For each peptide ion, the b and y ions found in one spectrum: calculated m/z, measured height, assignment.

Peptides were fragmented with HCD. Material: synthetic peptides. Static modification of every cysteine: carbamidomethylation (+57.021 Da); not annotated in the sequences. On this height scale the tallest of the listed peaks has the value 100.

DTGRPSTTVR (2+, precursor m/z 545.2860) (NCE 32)
175.119 / 21 (y(1))
217.082 / 6 (b(2))
274.187 / 1 (y(2))
330.687 / 4 (y(6)(2+))
375.235 / 1 (y(3))
408.696 / 1 (b(8)(2+))
408.738 / 1 (y(7)(2+))
430.204 / 10 (b(4))
437.249 / 4 (y(8)(2+))
476.283 / 1 (y(4))
487.773 / 100 (y(9)(2+))
563.315 / 2 (y(5))
660.367 / 40 (y(6))
715.337 / 2 (b(7))
816.385 / 8 (b(8))
915.453 / 8 (b(9))

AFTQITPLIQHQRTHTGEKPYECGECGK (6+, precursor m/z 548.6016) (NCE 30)
147.113 / 25 (y(1))
204.134 / 21 (y(2))
219.113 / 67 (b(2))
320.160 / 21 (b(3))
364.165 / 38 (y(3))
448.219 / 62 (b(4))
493.208 / 4 (y(4))
550.213 / 97 (y(9)(2+))
551.233 / 17 (y(14)(3+))
561.303 / 59 (b(5))
614.260 / 13 (y(10)(2+))
679.635 / 37 (y(17)(3+))
710.260 / 46 (y(6))
725.322 / 60 (y(18)(3+))
757.816 / 15 (y(13)(2+))
768.008 / 60 (y(19)(3+))
805.702 / 100 (y(20)(3+))
839.302 / 37 (y(7))
843.397 / 36 (y(21)(3+))
875.748 / 19 (y(22)(3+))
1002.366 / 22 (y(8))
1099.418 / 60 (y(9))

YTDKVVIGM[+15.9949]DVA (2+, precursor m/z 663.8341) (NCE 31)
189.123 / 15 (y(2))
265.118 / 26 (b(2))
304.150 / 3 (y(3))
380.145 / 6 (b(3))
438.745 / 4 (b(8)(2+))
451.186 / 2 (y(4))
508.240 / 24 (b(4))
512.263 / 7 (b(9)(2+))
569.776 / 21 (b(10)(2+))
607.309 / 63 (b(5))
621.291 / 11 (y(6))
706.377 / 94 (b(6))
819.461 / 100 (b(7))
876.483 / 26 (b(8))
947.523 / 2 (y(9))
1023.518 / 13 (b(9))
1062.550 / 7 (y(10))
1138.545 / 77 (b(10))
1163.598 / 3 (y(11))

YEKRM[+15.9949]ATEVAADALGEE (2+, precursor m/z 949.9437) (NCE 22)
148.060 / 4 (y(1))
277.103 / 11 (y(2))
293.113 / 5 (b(2))
447.209 / 11 (y(4))
518.246 / 17 (y(5))
633.273 / 6 (y(6))
691.324 / 20 (b(12)(2+))
726.843 / 47 (b(13)(2+))
775.347 / 6 (y(8))
783.385 / 80 (b(14)(2+))
803.891 / 17 (y(15)(2+))
811.896 / 45 (b(15)(2+))
874.415 / 11 (y(9))
876.417 / 100 (b(16)(2+))
1025.472 / 6 (b(8))
1124.541 / 11 (b(9))
1195.578 / 10 (b(10))
1266.615 / 8 (b(11))
1381.642 / 14 (b(12))
1452.679 / 9 (b(13))

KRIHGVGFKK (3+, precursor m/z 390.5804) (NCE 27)
147.113 / 59 (y(1))
268.177 / 77 (b(4)(2+))
275.208 / 11 (y(2))
285.203 / 5 (b(2))
289.687 / 5 (y(5)(2+))
296.688 / 36 (b(5)(2+))
318.197 / 9 (y(6)(2+))
346.222 / 46 (b(6)(2+))
374.732 / 11 (b(7)(2+))
386.727 / 8 (y(7)(2+))
448.267 / 45 (b(8)(2+))
479.298 / 57 (y(4))
512.314 / 78 (b(9)(2+))
521.319 / 100 (y(9)(2+))
535.346 / 22 (b(4))
578.366 / 14 (y(5))
592.368 / 8 (b(5))
635.388 / 38 (y(6))
691.436 / 16 (b(6))
748.458 / 12 (b(7))
895.526 / 41 (b(8))

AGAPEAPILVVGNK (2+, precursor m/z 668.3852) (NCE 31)
129.066 / 9 (b(2))
147.113 / 16 (y(1))
200.103 / 8 (b(3))
261.156 / 5 (y(2))
297.156 / 5 (b(4))
318.177 / 14 (y(3))
417.246 / 21 (y(4))
420.271 / 4 (y(8)(2+))
426.198 / 6 (b(5))
455.790 / 4 (y(9)(2+))
497.235 / 9 (b(6))
516.314 / 9 (y(5))
568.837 / 100 (y(11)(2+))
629.398 / 9 (y(6))
707.372 / 2 (b(8))
742.482 / 5 (y(7))
839.535 / 65 (y(8))
910.572 / 35 (y(9))
1039.615 / 18 (y(10))
1136.667 / 12 (y(11))

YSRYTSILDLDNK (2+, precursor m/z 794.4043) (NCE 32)
147.113 / 15 (y(1))
251.103 / 1 (b(2))
261.156 / 65 (y(2))
376.183 / 23 (y(3))
407.204 / 8 (b(3))
436.219 / 4 (b(7)(2+))
489.267 / 29 (y(4))
492.761 / 1 (b(8)(2+))
550.275 / 9 (b(9)(2+))
570.267 / 3 (b(4))
604.294 / 13 (y(5))
664.330 / 2 (b(11)(2+))
671.315 / 7 (b(5))
712.873 / 1 (y(12)(2+))
717.378 / 10 (y(6))
758.347 / 11 (b(6))
830.462 / 2 (y(7))
871.431 / 30 (b(7))
917.494 / 4 (y(8))
984.515 / 30 (b(8))
1018.542 / 4 (y(9))
1099.542 / 100 (b(9))
1181.605 / 3 (y(10))
1212.626 / 16 (b(10))
1327.653 / 56 (b(11))
1441.696 / 9 (b(12))

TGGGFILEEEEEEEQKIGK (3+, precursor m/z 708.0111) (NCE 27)
147.113 / 24 (y(1))
159.076 / 51 (b(2))
204.134 / 27 (y(2))
216.098 / 15 (b(3))
273.119 / 18 (b(4))
317.218 / 16 (y(3))
420.188 / 26 (b(5))
533.272 / 16 (b(6))
545.275 / 9 (y(9)(2+))
646.356 / 11 (b(7))
738.839 / 35 (y(12)(2+))
795.381 / 100 (y(13)(2+))
831.457 / 10 (y(7))
851.923 / 76 (y(14)(2+))
904.441 / 8 (b(9))
925.457 / 34 (y(15)(2+))
953.968 / 28 (y(16)(2+))
960.500 / 18 (y(8))
982.478 / 74 (y(17)(2+))
1010.989 / 44 (y(18)(2+))
1218.585 / 9 (y(10))
1476.670 / 8 (y(12))

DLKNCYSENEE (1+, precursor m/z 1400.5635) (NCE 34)
229.118 / 10 (b(2))
277.103 / 4 (y(2))
357.213 / 33 (b(3))
391.146 / 15 (y(3))
471.256 / 100 (b(4))
607.221 / 8 (y(5))
631.287 / 92 (b(5))
770.284 / 15 (y(6))
794.350 / 70 (b(6))
881.382 / 28 (b(7))
930.315 / 17 (y(7))
1010.425 / 38 (b(8))
1044.357 / 10 (y(8))
1124.468 / 28 (b(9))
1172.452 / 39 (y(9))
1253.510 / 23 (b(10))
1285.536 / 13 (y(10))

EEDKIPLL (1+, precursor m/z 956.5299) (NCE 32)
245.186 / 8 (y(2))
342.239 / 21 (y(3))
374.119 / 13 (b(3))
502.214 / 19 (b(4))
615.298 / 100 (b(5))

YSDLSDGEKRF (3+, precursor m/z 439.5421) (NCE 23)
166.086 / 2 (y(1))
225.645 / 1 (y(3)(2+))
251.103 / 8 (b(2))
290.166 / 1 (y(4)(2+))
318.677 / 5 (y(5)(2+))
322.187 / 1 (y(2))
366.130 / 1 (b(3))
376.190 / 1 (y(6)(2+))
419.706 / 8 (y(7)(2+))
450.282 / 2 (y(3))
476.248 / 13 (y(8)(2+))
479.214 / 1 (b(4))
533.762 / 55 (y(9)(2+))
577.278 / 100 (y(10)(2+))
579.325 / 1 (y(4))
636.346 / 3 (y(5))
681.273 / 1 (b(6))
751.373 / 2 (y(6))
838.405 / 3 (y(7))
951.489 / 1 (y(8))

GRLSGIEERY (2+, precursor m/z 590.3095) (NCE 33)
182.081 / 11 (y(1))
214.130 / 23 (b(2))
327.214 / 4 (b(3))
338.182 / 31 (y(2))
357.201 / 1 (b(7)(2+))
414.246 / 5 (b(4))
467.225 / 75 (y(3))
471.267 / 7 (b(5))
483.748 / 2 (y(8)(2+))
499.773 / 48 (b(9)(2+))
561.799 / 4 (y(9)(2+))
584.352 / 35 (b(6))
596.267 / 17 (y(4))
709.352 / 7 (y(5))
713.394 / 100 (b(7))
766.373 / 31 (y(6))
842.437 / 40 (b(8))
853.405 / 60 (y(7))
966.489 / 57 (y(8))

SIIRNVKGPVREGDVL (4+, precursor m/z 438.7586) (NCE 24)
132.102 / 16 (y(1))
201.123 / 2 (b(2))
231.170 / 1 (y(2))
292.679 / 1 (b(5)(2+))
406.261 / 1 (b(7)(2+))
434.772 / 1 (b(8)(2+))
469.612 / 1 (b(13)(3+))
483.298 / 1 (b(9)(2+))
507.955 / 100 (b(14)(3+))
517.970 / 1 (y(14)(3+))
532.832 / 1 (b(10)(2+))
535.304 / 1 (y(10)(2+))
540.978 / 39 (b(15)(3+))
584.352 / 1 (b(5))
683.420 / 2 (b(6))
761.428 / 10 (b(14)(2+))
811.515 / 1 (b(7))
868.536 / 1 (b(8))

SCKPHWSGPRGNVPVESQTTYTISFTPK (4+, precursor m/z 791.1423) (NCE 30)
147.113 / 14 (y(1))
244.166 / 53 (y(2))
248.070 / 15 (b(2))
345.213 / 24 (y(3))
376.165 / 8 (b(3))
488.570 / 8 (b(13)(3+))
579.314 / 22 (y(5))
597.285 / 7 (b(10)(2+))
682.817 / 9 (b(12)(2+))
692.398 / 22 (y(6))
702.338 / 8 (b(19)(3+))
732.352 / 100 (b(13)(2+))
780.878 / 10 (b(14)(2+))
793.445 / 34 (y(7))
830.412 / 60 (b(15)(2+))
894.934 / 49 (b(16)(2+))
938.450 / 29 (b(17)(2+))
956.509 / 32 (y(8))
1002.479 / 16 (b(18)(2+))
1057.556 / 27 (y(9))
1103.526 / 10 (b(20)(2+))
1158.604 / 23 (y(10))